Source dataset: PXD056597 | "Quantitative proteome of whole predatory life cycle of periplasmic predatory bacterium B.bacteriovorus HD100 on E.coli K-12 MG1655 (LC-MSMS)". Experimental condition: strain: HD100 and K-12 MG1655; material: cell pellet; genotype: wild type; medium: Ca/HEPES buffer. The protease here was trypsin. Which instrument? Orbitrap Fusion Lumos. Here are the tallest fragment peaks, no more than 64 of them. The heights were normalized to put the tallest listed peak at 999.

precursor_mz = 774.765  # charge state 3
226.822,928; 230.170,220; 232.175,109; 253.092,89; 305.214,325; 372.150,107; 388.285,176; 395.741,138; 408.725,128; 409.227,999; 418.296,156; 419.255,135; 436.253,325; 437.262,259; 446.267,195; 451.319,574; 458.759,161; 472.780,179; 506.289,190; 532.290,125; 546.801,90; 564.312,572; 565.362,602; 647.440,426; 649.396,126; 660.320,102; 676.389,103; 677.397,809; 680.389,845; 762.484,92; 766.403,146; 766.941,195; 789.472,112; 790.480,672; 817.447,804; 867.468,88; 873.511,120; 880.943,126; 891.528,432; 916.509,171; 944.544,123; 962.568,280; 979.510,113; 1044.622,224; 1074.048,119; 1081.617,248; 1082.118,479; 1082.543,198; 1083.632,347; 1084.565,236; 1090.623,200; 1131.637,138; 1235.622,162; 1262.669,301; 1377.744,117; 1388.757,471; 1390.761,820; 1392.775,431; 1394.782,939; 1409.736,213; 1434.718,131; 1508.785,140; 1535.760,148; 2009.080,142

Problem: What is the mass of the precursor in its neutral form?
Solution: Evaluating 3 × (m/z − 1.00728) gives 2321.273 Da.

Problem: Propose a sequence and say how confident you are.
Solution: [TMTpro]-MQILTAQGEFVHDPK[TMTpro]
Posterior probability: 99%

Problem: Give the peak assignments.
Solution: 451.319 y1+, 436.253 b1+, 564.312 b2+, 677.397 b3+, 790.480 b4+, 891.528 b5+, 962.568 b6+, 1090.623 b7+, 873.511 b5-H2O+, 649.396 a3+, 762.484 a4+, 305.214 cleaved tag

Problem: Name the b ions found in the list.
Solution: b1, b2, b3, b4, b5, b6 and b7.